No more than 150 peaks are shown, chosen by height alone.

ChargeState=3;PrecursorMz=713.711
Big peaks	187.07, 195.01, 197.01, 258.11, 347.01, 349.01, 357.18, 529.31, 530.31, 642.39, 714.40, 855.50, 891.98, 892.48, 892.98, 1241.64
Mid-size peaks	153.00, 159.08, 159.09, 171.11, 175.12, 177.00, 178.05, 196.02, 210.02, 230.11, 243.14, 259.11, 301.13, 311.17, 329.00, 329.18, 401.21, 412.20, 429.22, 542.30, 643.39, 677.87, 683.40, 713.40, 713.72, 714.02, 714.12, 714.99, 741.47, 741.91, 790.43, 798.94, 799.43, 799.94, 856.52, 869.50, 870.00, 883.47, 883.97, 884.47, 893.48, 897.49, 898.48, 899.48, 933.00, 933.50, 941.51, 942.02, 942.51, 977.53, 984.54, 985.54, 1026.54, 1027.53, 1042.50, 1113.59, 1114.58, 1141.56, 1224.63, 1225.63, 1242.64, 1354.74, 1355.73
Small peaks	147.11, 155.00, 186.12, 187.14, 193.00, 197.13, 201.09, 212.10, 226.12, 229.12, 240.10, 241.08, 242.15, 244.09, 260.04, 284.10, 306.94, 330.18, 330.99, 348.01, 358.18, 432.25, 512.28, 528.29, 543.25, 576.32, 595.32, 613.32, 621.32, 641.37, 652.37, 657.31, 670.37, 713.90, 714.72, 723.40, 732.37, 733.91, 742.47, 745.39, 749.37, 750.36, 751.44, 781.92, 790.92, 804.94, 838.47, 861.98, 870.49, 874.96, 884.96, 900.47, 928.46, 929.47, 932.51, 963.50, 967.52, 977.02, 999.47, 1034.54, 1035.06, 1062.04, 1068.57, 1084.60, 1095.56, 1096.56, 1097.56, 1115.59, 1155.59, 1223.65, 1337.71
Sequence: ADAVWNKIQEENVIPREK (0.99)
Monoisotopic mass: 2138.1120 Da | Intensity explained: 63% | Bond coverage: 16 of 17 | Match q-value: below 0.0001 | Organism: Homo sapiens | Residues whose order the peaks leave open: R16-E17
What each peak is:
147.11: y1
159.08: a2
159.09: imm(W)
171.11: internal AV
187.07: b2
230.11: a3
240.10: b3-H2O
242.15: internal IQ
243.14: internal NK
244.09: internal EN
258.11: b3
259.11: b3 iso1
301.13: internal WN
329.18: a4
330.18: a4 iso1
357.18: b4
358.18: b4 iso1
429.22: internal WNK
432.25: y3
512.28: y4-NH3
528.29: internal VWNK
529.31: y4
530.31: y4 iso1
542.30: internal WNKI
621.32: y10²⁺
642.39: y5
643.39: y5 iso1
657.31: b6
677.87: y11²⁺
741.47: y6
741.91: y12²⁺
742.47: y6 iso1
749.37: b13²⁺
790.43: y13-NH3²⁺
798.94: y13²⁺
799.43: y13²⁺ iso1
799.94: y13²⁺ iso2
838.47: y7-NH3
855.50: y7
883.47: y14-NH3²⁺
883.97: y14-NH3²⁺ iso1
884.47: y14-NH3²⁺ iso2
884.96: y14-NH3²⁺ iso3
891.98: y14²⁺
892.48: y14²⁺ iso1
892.98: y14²⁺ iso2
893.48: y14²⁺ iso3
898.48: b8
899.48: b8 iso1
932.51: y15-H2O²⁺
933.00: y15-NH3²⁺
933.50: y15-NH3²⁺ iso1
941.51: y15²⁺
942.02: y15²⁺ iso1
967.52: y8-NH3
977.02: y16²⁺
977.53: y16²⁺ iso1
984.54: y8
985.54: y8 iso1
1026.54: b9
1027.53: b9 iso1
1034.54: y17²⁺
1096.56: y9-NH3
1097.56: y9-NH3 iso1
1113.59: y9
1114.58: y9 iso1
1115.59: y9 iso2
1155.59: b10
1223.65: y10-H2O
1224.63: y10-NH3
1225.63: y10-NH3 iso1
1241.64: y10
1242.64: y10 iso1
1337.71: y11-NH3
1354.74: y11
1355.73: y11 iso1

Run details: Organisms in this study: Homo sapiens and Mus musculus. Digested with trypsin. MS/MS acquired on Q Exactive.